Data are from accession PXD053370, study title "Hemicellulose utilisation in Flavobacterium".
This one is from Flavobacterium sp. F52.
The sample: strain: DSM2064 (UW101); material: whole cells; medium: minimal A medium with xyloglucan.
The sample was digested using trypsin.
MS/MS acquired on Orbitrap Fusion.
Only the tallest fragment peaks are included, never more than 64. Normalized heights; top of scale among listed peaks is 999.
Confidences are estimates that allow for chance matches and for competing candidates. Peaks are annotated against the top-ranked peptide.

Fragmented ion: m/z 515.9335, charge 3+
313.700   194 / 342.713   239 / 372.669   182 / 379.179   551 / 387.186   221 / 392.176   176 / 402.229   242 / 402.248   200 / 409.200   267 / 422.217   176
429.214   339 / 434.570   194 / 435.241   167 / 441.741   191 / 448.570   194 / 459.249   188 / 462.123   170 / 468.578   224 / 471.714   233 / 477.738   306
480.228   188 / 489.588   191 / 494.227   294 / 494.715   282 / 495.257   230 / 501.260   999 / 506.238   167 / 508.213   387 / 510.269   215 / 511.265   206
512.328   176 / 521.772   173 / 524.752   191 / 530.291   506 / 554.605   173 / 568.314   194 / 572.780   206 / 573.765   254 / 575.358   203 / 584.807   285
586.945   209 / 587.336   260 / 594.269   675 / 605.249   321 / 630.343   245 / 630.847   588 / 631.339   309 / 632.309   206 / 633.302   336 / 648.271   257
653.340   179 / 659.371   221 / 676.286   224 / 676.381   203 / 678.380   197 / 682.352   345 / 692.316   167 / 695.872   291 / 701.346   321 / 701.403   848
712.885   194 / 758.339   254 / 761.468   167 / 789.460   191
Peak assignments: {"676.381": "y5", "789.460": "y6 +L", "480.228": "b4", "594.269": "b5 +N"}
Call: ARHDNYLM[Oxidation]QLLR
Estimated probability: 90%
Calculated monoisotopic mass: 1544.7882 Da
Precursor mass error: -6.1 ppm
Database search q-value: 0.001
Stretches of unproven order: A1-D4, M8-R12